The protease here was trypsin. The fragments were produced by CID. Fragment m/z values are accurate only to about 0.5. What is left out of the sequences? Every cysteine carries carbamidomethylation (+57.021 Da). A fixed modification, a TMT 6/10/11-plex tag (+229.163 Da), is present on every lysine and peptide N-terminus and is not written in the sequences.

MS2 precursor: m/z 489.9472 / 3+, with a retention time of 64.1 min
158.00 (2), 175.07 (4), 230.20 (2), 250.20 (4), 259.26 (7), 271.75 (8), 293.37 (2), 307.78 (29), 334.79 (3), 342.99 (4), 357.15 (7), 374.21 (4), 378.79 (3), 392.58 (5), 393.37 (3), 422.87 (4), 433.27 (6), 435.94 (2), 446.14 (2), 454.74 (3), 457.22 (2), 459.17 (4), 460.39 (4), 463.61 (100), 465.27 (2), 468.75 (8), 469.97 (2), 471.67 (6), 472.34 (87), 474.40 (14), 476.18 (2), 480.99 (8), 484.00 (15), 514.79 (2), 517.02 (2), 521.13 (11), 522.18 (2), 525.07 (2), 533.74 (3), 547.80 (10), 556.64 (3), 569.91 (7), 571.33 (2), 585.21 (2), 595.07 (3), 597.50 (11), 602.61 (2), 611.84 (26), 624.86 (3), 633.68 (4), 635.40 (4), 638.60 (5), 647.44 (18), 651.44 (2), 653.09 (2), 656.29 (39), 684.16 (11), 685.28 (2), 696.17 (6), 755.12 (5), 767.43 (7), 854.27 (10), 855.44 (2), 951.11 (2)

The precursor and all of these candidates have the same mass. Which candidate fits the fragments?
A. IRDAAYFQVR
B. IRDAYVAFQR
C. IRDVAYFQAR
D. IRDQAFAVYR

IRDVAYFQAR (C).

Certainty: near certain, 99%
Peak labels: 175.07 -> y1, 307.78 -> b3²⁺, 374.21 -> y3, 392.58 -> b5²⁺, 474.40 -> b6²⁺, 484.00 -> p-H2O³⁺, 521.13 -> y4, 522.18 -> y4 M+1, 547.80 -> b7²⁺, 611.84 -> b8²⁺, 647.44 -> b9²⁺, 684.16 -> y5, 685.28 -> y5 M+1, 755.12 -> y6, 854.27 -> y7, 855.44 -> y7 M+1